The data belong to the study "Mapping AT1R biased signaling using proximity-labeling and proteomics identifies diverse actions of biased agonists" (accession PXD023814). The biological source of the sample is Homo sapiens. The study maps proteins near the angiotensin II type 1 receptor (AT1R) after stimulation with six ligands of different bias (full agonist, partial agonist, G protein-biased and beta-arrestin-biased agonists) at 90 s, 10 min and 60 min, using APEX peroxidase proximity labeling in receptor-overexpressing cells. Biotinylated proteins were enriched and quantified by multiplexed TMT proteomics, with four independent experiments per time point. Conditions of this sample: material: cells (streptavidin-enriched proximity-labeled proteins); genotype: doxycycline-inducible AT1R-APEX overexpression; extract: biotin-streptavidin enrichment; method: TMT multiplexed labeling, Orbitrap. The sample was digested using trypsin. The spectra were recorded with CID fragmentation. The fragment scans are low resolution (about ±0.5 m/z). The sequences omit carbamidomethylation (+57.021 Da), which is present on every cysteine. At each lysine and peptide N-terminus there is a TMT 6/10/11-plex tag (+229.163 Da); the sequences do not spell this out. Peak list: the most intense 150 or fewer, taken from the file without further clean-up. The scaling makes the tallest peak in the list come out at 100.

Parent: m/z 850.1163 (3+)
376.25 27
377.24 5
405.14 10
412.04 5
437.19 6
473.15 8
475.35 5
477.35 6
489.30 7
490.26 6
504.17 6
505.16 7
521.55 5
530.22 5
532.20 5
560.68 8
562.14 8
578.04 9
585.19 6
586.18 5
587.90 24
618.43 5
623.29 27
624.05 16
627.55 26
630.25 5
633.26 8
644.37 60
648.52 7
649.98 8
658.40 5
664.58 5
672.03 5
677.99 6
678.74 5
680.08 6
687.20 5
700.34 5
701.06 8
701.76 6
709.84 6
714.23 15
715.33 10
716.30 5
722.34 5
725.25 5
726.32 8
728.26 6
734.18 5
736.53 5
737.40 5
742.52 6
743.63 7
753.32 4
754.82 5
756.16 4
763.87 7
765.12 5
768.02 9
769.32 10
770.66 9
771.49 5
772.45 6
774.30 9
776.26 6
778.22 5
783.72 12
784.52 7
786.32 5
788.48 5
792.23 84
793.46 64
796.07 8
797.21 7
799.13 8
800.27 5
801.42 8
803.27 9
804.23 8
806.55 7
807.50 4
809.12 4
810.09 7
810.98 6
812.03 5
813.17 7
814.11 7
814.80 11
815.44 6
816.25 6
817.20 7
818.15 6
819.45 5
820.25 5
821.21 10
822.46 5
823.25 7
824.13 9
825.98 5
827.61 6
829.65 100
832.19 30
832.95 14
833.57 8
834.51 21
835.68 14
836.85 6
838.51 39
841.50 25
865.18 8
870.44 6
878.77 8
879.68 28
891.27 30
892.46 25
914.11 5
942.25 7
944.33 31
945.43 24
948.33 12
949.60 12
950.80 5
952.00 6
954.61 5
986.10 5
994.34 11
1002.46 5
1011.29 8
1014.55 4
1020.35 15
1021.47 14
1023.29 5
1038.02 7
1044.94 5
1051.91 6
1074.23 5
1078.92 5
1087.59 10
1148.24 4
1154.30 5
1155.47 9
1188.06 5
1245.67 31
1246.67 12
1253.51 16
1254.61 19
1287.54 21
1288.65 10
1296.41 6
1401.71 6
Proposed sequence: VWEQATPLVFQEVPYEDIR (0.90)
Modified residues: only the fixed ones; Precursor mass error: +2.3 ppm; Intensity explained: 24%; Bonds covered: 8 of 18; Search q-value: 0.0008; From protein: Matrix metalloproteinase-15 (MMP15, P51511); Precursor neutral mass: 2547.327 Da; Stretches of unproven order: V1-E3, Q4-T6, P7-V9, P14-Y15, E16-R19
Matched peaks: {"829.65": "b12^2+", "792.23": "y6", "644.37": "b3", "944.33": "b6", "891.27": "y7", "627.55": "b9^2+", "1253.51": "b9", "1020.35": "y8", "803.27": "y13^2+", "701.06": "b10^2+", "878.77": "b13^2+", "532.20": "y4"}